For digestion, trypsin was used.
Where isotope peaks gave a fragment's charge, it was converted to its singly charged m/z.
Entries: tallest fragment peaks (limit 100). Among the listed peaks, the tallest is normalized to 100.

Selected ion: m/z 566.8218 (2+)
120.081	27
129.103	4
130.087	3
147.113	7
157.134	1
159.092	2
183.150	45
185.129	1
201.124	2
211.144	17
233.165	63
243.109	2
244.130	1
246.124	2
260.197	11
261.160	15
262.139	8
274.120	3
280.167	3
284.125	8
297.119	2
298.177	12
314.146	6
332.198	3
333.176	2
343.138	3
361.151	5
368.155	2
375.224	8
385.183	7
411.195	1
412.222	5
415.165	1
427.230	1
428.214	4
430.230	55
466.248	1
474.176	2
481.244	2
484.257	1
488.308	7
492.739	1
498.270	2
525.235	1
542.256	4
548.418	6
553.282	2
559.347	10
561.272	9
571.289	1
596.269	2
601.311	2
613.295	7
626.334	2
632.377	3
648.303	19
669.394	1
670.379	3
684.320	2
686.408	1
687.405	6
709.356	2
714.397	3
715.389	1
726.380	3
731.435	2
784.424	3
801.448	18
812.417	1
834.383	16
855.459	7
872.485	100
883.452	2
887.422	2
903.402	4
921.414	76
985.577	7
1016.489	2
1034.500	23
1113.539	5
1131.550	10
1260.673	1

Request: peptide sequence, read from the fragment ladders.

Precursor at m/z 566.8218 and 2+, hence neutral mass 1131.629 Da.

y series read C-terminus first; origin at water plus a proton (19.018):
y1 147.113: +128.095 = K
y2 260.197: +113.084 = L/I
y3 375.224: +115.027 = D
y4 488.308: +113.084 = L/I
y5 559.347: +71.039 = A
y6 687.405: +128.058 = Q
y7 801.448: +114.043 = N
y8 872.485: +71.037 = A
y9 985.577: +113.092 = L/I
From: last y ion; to: whole peptide (MH+); difference: 147.06 = F

b fragments, read from the N-terminus, starting with one proton (1.007):
b2 261.160: +260.153 = a gap that fits F + L/I (order open)
b3 332.198: +71.038 = A

The matched sequence, FIANQALDLK, has a theoretical mass of 1131.629 Da. These steps cannot tell L from I.

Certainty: secure, 99%
Ions assigned:
147.11	y1
260.20	y2
375.22	y3
488.31	y4
559.35	y5
687.41	y6
801.45	y7
872.49	y8
985.58	y9
261.16	b2
332.20	b3
129.10	y1-H2O
130.09	y1-NH3
669.39	y6-H2O
670.38	y6-NH3
784.42	y7-NH3
855.46	y8-NH3
233.17	a2
157.13	internal IA-CO
185.13	internal IA
243.11	internal NQ
314.15	internal ANQ
385.18	internal ANQA
427.23	internal IANQ
428.21	internal QALD
120.08	Imm-F